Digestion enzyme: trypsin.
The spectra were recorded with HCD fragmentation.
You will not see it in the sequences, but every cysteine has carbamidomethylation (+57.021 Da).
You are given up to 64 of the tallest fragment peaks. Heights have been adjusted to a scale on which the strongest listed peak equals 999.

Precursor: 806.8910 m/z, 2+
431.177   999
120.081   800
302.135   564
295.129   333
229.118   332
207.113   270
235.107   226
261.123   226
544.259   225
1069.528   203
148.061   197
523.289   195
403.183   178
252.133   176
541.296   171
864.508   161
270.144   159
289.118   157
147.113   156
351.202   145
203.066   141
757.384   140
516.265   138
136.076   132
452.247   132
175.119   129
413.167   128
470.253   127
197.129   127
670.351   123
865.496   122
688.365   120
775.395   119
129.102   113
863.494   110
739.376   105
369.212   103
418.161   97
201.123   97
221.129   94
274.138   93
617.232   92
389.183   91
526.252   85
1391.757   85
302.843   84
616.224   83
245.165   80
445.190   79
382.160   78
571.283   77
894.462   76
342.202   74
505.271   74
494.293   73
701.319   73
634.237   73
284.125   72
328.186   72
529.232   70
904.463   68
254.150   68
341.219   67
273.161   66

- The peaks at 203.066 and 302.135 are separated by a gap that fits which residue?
  A residue mass of 99.068, that of valine (V), matches the observed gap of 99.069.

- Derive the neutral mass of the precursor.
  The value is 1611.767 Da, the product of (m/z − 1.00728) and 2.

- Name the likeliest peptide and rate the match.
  {"SDVEIPATVTAFSFE": "firm"}

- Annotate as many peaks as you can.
  m/z 431.18: b4
m/z 120.08: imm. F
m/z 302.14: b3
m/z 295.13: y2
m/z 229.12: int VE
m/z 207.11: int FS-CO
m/z 235.11: int FS
m/z 544.26: b5
m/z 1069.53: y10
m/z 148.06: y1
m/z 403.18: a4
m/z 252.13: int PAT-H2O
m/z 541.30: int PATVTA
m/z 270.14: int PAT
m/z 203.07: b2
m/z 516.27: a5
m/z 413.17: b4-H2O
m/z 369.21: int PATV
m/z 201.12: int TV
m/z 274.14: a3
m/z 526.25: b5-H2O
m/z 382.16: y3
m/z 894.46: b9-H2O
m/z 342.20: int VEI
m/z 701.32: y6
m/z 284.13: b3-H2O
m/z 529.23: y4

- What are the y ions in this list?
  y1, y2, y3, y4, y6 and y10.

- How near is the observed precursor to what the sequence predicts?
  We calculate m/z 806.8907, so the error is +0.4 ppm.

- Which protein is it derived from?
  Gamma-adducin (Add3, Q9QYB5), residues 402 to 416.

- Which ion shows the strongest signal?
  That's b4 at m/z 431.177, in other words the first 4 residues (SDVE), charge 1+.